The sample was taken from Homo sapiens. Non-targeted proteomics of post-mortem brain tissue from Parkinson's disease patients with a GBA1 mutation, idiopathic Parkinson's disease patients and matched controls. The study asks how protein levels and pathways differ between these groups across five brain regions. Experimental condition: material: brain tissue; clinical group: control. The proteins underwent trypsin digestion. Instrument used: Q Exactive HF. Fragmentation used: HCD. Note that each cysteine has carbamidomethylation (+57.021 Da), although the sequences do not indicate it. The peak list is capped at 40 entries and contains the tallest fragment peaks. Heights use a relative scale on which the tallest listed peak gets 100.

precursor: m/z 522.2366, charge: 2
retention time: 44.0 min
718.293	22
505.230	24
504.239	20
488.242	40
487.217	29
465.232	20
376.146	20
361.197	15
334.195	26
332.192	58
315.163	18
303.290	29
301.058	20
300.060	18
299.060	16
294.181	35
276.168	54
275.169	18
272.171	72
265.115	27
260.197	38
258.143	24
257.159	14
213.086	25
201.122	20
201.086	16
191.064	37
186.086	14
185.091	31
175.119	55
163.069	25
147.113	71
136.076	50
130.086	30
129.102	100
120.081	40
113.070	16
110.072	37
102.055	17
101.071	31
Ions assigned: 175.119 -> y1, 185.091 -> a2, 213.086 -> b2, 276.168 -> y2, 488.242 -> y4, 718.293 -> y6
Putative peptide: DPLDDPDTR, probability 99%
PTMs: none | Error: +1.8 ppm | From protein: UMP-CMP kinase 2, mitochondrial (CMPK2, Q5EBM0) | Protein positions: 135-143 | Taxon: Homo sapiens